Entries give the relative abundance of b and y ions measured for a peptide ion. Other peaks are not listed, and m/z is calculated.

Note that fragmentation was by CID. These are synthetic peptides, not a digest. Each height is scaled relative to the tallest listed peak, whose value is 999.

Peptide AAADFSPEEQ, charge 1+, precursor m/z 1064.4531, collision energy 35
#1 m/z:476.214, h:20, ion:b5
#2 m/z:502.214, h:999, ion:y4
#3 m/z:563.246, h:70, ion:b6
#4 m/z:589.246, h:350, ion:y5
#5 m/z:660.299, h:20, ion:b7
#6 m/z:736.315, h:110, ion:y6
#7 m/z:789.341, h:150, ion:b8
#8 m/z:851.342, h:80, ion:y7
#9 m/z:918.384, h:949, ion:b9
#10 m/z:922.379, h:160, ion:y8

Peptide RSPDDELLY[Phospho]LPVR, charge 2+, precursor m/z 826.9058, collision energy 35
#1 m/z:244.140, h:50, ion:b2
#2 m/z:274.187, h:30, ion:y2
#3 m/z:341.193, h:50, ion:b3
#4 m/z:371.240, h:300, ion:y3
#5 m/z:420.723, h:20, ion:y6(2+)
#6 m/z:456.220, h:480, ion:b4
#7 m/z:484.324, h:310, ion:y4
#8 m/z:541.786, h:20, ion:y8(2+)
#9 m/z:571.247, h:999, ion:b5
#10 m/z:585.247, h:80, ion:b9(2+)
#11 m/z:599.299, h:20, ion:y9(2+)
#12 m/z:641.789, h:50, ion:b10(2+)
#13 m/z:656.813, h:20, ion:y10(2+)
#14 m/z:690.316, h:50, ion:b11(2+)
#15 m/z:700.290, h:170, ion:b6
#16 m/z:705.339, h:30, ion:y11(2+)
#17 m/z:727.354, h:290, ion:y5
#18 m/z:739.850, h:90, ion:b12(2+)
#19 m/z:748.855, h:90, ion:y12(2+)
#20 m/z:813.374, h:130, ion:b7
#21 m/z:840.438, h:160, ion:y6
#22 m/z:926.458, h:250, ion:b8
#23 m/z:953.522, h:240, ion:y7
#24 m/z:1082.565, h:480, ion:y8
#25 m/z:1169.487, h:300, ion:b9
#26 m/z:1197.592, h:609, ion:y9
#27 m/z:1282.572, h:430, ion:b10
#28 m/z:1312.618, h:40, ion:y10
#29 m/z:1379.624, h:10, ion:b11
#30 m/z:1409.671, h:290, ion:y11
#31 m/z:1478.693, h:220, ion:b12
#32 m/z:1496.703, h:80, ion:y12

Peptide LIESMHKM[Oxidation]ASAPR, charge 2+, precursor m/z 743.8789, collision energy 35
#1 m/z:272.172, h:250, ion:y2
#2 m/z:430.241, h:250, ion:y4
#3 m/z:443.250, h:125, ion:b4
#4 m/z:457.237, h:250, ion:y8(2+)
#5 m/z:501.278, h:375, ion:y5
#6 m/z:566.273, h:874, ion:y10(2+)
#7 m/z:574.291, h:125, ion:b5
#8 m/z:630.795, h:500, ion:y11(2+)
#9 m/z:648.313, h:624, ion:y6
#10 m/z:687.337, h:250, ion:y12(2+)
#11 m/z:776.408, h:624, ion:y7
#12 m/z:839.444, h:624, ion:b7
#13 m/z:913.467, h:999, ion:y8
#14 m/z:1044.508, h:125, ion:y9
#15 m/z:1057.517, h:125, ion:b9
#16 m/z:1131.540, h:125, ion:y10
#17 m/z:1215.586, h:250, ion:b11
#18 m/z:1260.582, h:125, ion:y11

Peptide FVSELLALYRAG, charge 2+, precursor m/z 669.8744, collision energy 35
#1 m/z:247.144, h:10, ion:b2
#2 m/z:303.178, h:50, ion:y3
#3 m/z:466.241, h:150, ion:y4
#4 m/z:576.303, h:30, ion:b5
#5 m/z:579.325, h:80, ion:y5
#6 m/z:596.840, h:999, ion:b10(2+)
#7 m/z:632.358, h:200, ion:b11(2+)
#8 m/z:650.362, h:80, ion:y6
#9 m/z:689.387, h:50, ion:b6
#10 m/z:760.424, h:70, ion:b7
#11 m/z:763.446, h:60, ion:y7
#12 m/z:873.508, h:110, ion:b8
#13 m/z:876.530, h:20, ion:y8
#14 m/z:1036.571, h:60, ion:b9
#15 m/z:1092.605, h:40, ion:y10
#16 m/z:1192.672, h:50, ion:b10

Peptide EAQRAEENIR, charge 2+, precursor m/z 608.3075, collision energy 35
#1 m/z:175.119, h:52, ion:y1
#2 m/z:288.203, h:52, ion:y2
#3 m/z:402.246, h:500, ion:y3
#4 m/z:444.238, h:86, ion:y7(2+)
#5 m/z:464.710, h:34, ion:b8(2+)
#6 m/z:485.247, h:121, ion:b4
#7 m/z:508.268, h:207, ion:y8(2+)
#8 m/z:521.252, h:138, ion:b9(2+)
#9 m/z:531.289, h:551, ion:y4
#10 m/z:543.786, h:999, ion:y9(2+)
#11 m/z:556.284, h:121, ion:b5
#12 m/z:660.331, h:224, ion:y5
#13 m/z:685.326, h:465, ion:b6
#14 m/z:731.368, h:517, ion:y6
#15 m/z:814.369, h:448, ion:b7
#16 m/z:928.412, h:241, ion:b8
#17 m/z:1015.528, h:34, ion:y8
#18 m/z:1041.496, h:241, ion:b9

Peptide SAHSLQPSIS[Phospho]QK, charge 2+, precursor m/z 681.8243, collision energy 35
#1 m/z:275.171, h:40, ion:y2
#2 m/z:296.135, h:130, ion:b3
#3 m/z:312.659, h:10, ion:b6(2+)
#4 m/z:361.185, h:10, ion:b7(2+)
#5 m/z:383.167, h:80, ion:b4
#6 m/z:404.701, h:10, ion:b8(2+)
#7 m/z:442.170, h:140, ion:y3
#8 m/z:461.243, h:10, ion:b9(2+)
#9 m/z:496.251, h:170, ion:b5
#10 m/z:544.742, h:90, ion:b10(2+)
#11 m/z:555.254, h:40, ion:y4
#12 m/z:602.790, h:509, ion:y10(2+)
#13 m/z:608.772, h:50, ion:b11(2+)
#14 m/z:624.310, h:999, ion:b6
#15 m/z:638.308, h:50, ion:y11(2+)
#16 m/z:642.286, h:150, ion:y5
#17 m/z:721.363, h:80, ion:b7
#18 m/z:739.339, h:649, ion:y6
#19 m/z:808.395, h:20, ion:b8
#20 m/z:867.397, h:30, ion:y7
#21 m/z:921.479, h:60, ion:b9
#22 m/z:980.481, h:90, ion:y8
#23 m/z:1067.513, h:140, ion:y9
#24 m/z:1216.536, h:20, ion:b11

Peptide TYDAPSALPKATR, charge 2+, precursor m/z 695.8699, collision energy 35
#1 m/z:265.118, h:80, ion:b2
#2 m/z:276.167, h:20, ion:y2
#3 m/z:347.204, h:20, ion:y3
#4 m/z:378.740, h:10, ion:y7(2+)
#5 m/z:380.145, h:270, ion:b3
#6 m/z:422.256, h:20, ion:y8(2+)
#7 m/z:451.182, h:90, ion:b4
#8 m/z:470.782, h:460, ion:y9(2+)
#9 m/z:475.299, h:20, ion:y4
#10 m/z:506.301, h:500, ion:y10(2+)
#11 m/z:548.235, h:10, ion:b5
#12 m/z:563.814, h:270, ion:y11(2+)
#13 m/z:572.352, h:519, ion:y5
#14 m/z:635.267, h:10, ion:b6
#15 m/z:645.346, h:30, ion:y12(2+)
#16 m/z:685.436, h:170, ion:y6
#17 m/z:706.304, h:10, ion:b7
#18 m/z:756.473, h:80, ion:y7
#19 m/z:819.388, h:60, ion:b8
#20 m/z:843.505, h:120, ion:y8
#21 m/z:940.557, h:999, ion:y9
#22 m/z:1011.595, h:70, ion:y10
#23 m/z:1115.573, h:30, ion:b11
#24 m/z:1126.621, h:130, ion:y11
#25 m/z:1216.621, h:20, ion:b12

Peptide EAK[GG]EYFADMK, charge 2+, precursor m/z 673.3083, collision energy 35
#1 m/z:278.153, h:659, ion:y2
#2 m/z:368.169, h:50, ion:b5(2+)
#3 m/z:387.678, h:20, ion:y6(2+)
#4 m/z:393.180, h:270, ion:y3
#5 m/z:441.703, h:20, ion:b6(2+)
#6 m/z:443.225, h:260, ion:b3
#7 m/z:452.199, h:629, ion:y7(2+)
#8 m/z:464.217, h:380, ion:y4
#9 m/z:477.222, h:10, ion:b7(2+)
#10 m/z:534.735, h:130, ion:b8(2+)
#11 m/z:572.267, h:100, ion:b4
#12 m/z:573.268, h:999, ion:y8(2+)
#13 m/z:600.255, h:80, ion:b9(2+)
#14 m/z:608.787, h:260, ion:y9(2+)
#15 m/z:611.286, h:539, ion:y5
#16 m/z:735.331, h:40, ion:b5
#17 m/z:774.349, h:649, ion:y6
#18 m/z:882.399, h:60, ion:b6
#19 m/z:903.392, h:779, ion:y7
#20 m/z:953.436, h:50, ion:b7
#21 m/z:1068.463, h:220, ion:b8
#22 m/z:1145.530, h:40, ion:y8
#23 m/z:1199.504, h:70, ion:b9
#24 m/z:1216.567, h:10, ion:y9

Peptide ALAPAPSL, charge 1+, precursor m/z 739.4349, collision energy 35
#1 m/z:219.134, h:10, ion:y2
#2 m/z:316.187, h:370, ion:y3
#3 m/z:353.218, h:30, ion:b4
#4 m/z:387.224, h:20, ion:y4
#5 m/z:424.255, h:200, ion:b5
#6 m/z:484.277, h:999, ion:y5
#7 m/z:521.308, h:10, ion:b6
#8 m/z:555.314, h:200, ion:y6
#9 m/z:608.340, h:70, ion:b7

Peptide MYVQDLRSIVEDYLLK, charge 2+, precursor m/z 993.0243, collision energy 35
#1 m/z:295.111, h:54, ion:b2
#2 m/z:373.281, h:119, ion:y3
#3 m/z:394.180, h:87, ion:b3
#4 m/z:497.245, h:87, ion:b8(2+)
#5 m/z:522.238, h:33, ion:b4
#6 m/z:536.344, h:467, ion:y4
#7 m/z:540.303, h:22, ion:y9(2+)
#8 m/z:553.787, h:43, ion:b9(2+)
#9 m/z:603.321, h:217, ion:b10(2+)
#10 m/z:618.353, h:43, ion:y10(2+)
#11 m/z:637.265, h:98, ion:b5
#12 m/z:651.371, h:271, ion:y5
#13 m/z:667.842, h:228, ion:b11(2+)
#14 m/z:674.895, h:130, ion:y11(2+)
#15 m/z:725.356, h:293, ion:b12(2+)
#16 m/z:732.409, h:109, ion:y12(2+)
#17 m/z:750.349, h:76, ion:b6
#18 m/z:780.414, h:250, ion:y6
#19 m/z:796.438, h:65, ion:y13(2+)
#20 m/z:806.887, h:174, ion:b13(2+)
#21 m/z:845.972, h:261, ion:y14(2+)
#22 m/z:863.429, h:119, ion:b14(2+)
#23 m/z:879.482, h:315, ion:y7
#24 m/z:906.450, h:239, ion:b7
#25 m/z:919.971, h:163, ion:b15(2+)
#26 m/z:927.504, h:141, ion:y15(2+)
#27 m/z:1079.598, h:130, ion:y9
#28 m/z:1106.566, h:413, ion:b9
#29 m/z:1205.635, h:445, ion:b10
#30 m/z:1235.699, h:87, ion:y10
#31 m/z:1334.677, h:478, ion:b11
#32 m/z:1348.783, h:304, ion:y11
#33 m/z:1449.704, h:999, ion:b12
#34 m/z:1463.810, h:98, ion:y12
#35 m/z:1591.869, h:11, ion:y13
#36 m/z:1612.768, h:304, ion:b13
#37 m/z:1690.937, h:11, ion:y14
#38 m/z:1725.852, h:500, ion:b14
#39 m/z:1838.936, h:293, ion:b15

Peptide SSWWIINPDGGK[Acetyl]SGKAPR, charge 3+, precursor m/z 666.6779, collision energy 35
#1 m/z:272.172, h:20, ion:y2
#2 m/z:343.209, h:170, ion:y3
#3 m/z:361.151, h:70, ion:b3
#4 m/z:450.257, h:120, ion:y9(2+)
#5 m/z:507.770, h:20, ion:y10(2+)
#6 m/z:528.325, h:20, ion:y5
#7 m/z:547.230, h:240, ion:b4
#8 m/z:556.296, h:619, ion:y11(2+)
#9 m/z:613.318, h:559, ion:y12(2+)
#10 m/z:615.357, h:50, ion:y6
#11 m/z:660.314, h:60, ion:b5
#12 m/z:669.860, h:10, ion:y13(2+)
#13 m/z:726.402, h:999, ion:y14(2+)
#14 m/z:773.398, h:100, ion:b6
#15 m/z:819.442, h:959, ion:y15(2+)
#16 m/z:842.484, h:10, ion:y8
#17 m/z:887.441, h:40, ion:b7
#18 m/z:899.506, h:70, ion:y9
#19 m/z:912.481, h:80, ion:y16(2+)
#20 m/z:1014.533, h:10, ion:y10
#21 m/z:1111.585, h:40, ion:y11

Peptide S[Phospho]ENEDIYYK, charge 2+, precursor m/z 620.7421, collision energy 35
#1 m/z:297.048, h:80, ion:b2
#2 m/z:310.176, h:529, ion:y2
#3 m/z:411.091, h:60, ion:b3
#4 m/z:415.700, h:20, ion:y6(2+)
#5 m/z:472.722, h:60, ion:y7(2+)
#6 m/z:473.239, h:999, ion:y3
#7 m/z:537.243, h:10, ion:y8(2+)
#8 m/z:540.134, h:190, ion:b4
#9 m/z:586.324, h:230, ion:y4
#10 m/z:655.161, h:100, ion:b5
#11 m/z:701.350, h:370, ion:y5
#12 m/z:768.245, h:230, ion:b6
#13 m/z:830.393, h:330, ion:y6
#14 m/z:931.308, h:130, ion:b7
#15 m/z:944.436, h:450, ion:y7
#16 m/z:1094.371, h:90, ion:b8